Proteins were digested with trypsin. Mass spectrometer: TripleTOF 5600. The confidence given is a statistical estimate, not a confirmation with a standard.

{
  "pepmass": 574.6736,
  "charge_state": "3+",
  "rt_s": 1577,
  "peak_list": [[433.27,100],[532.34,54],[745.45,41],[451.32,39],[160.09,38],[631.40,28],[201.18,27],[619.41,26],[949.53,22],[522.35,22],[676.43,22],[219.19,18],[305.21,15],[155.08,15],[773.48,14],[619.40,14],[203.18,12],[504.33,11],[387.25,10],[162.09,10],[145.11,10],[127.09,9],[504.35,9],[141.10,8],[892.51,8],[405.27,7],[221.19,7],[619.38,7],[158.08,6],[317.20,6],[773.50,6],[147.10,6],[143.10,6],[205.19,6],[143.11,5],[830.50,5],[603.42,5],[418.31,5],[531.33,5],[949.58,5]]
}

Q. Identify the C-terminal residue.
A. Lysine (K)

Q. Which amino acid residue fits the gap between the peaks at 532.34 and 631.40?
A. The match is valine (V): gap 99.06, residue mass 99.07.

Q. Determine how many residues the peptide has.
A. The peptide has 11 residues.

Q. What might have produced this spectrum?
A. [+304.2054]-QVVNFGPGPAK[+304.2054]
Assignment confidence: 99%

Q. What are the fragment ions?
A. 433.27 b1 | 532.34 b2 | 745.45 b4 | 451.32 y1 | 631.40 b3 | 619.41 y3 | 949.53 b6 | 522.35 y2 | 676.43 y4 | 305.21 whole tag | 155.08 int(GP) | 773.48 y5 | 387.25 y5++ | 127.09 int(GP-CO) | 892.51 b5 | 405.27 a1 | 830.50 y6 | 603.42 a3

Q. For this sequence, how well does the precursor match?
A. We calculate m/z 574.6768, so the error is -5.6 ppm.

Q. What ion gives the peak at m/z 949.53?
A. The m/z 949.53 peak is b6, meaning the first 6 residues (QVVNFG), charge 1+.

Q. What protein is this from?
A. Phosphoserine aminotransferase (Psat1, Q99K85), residues 6 to 16.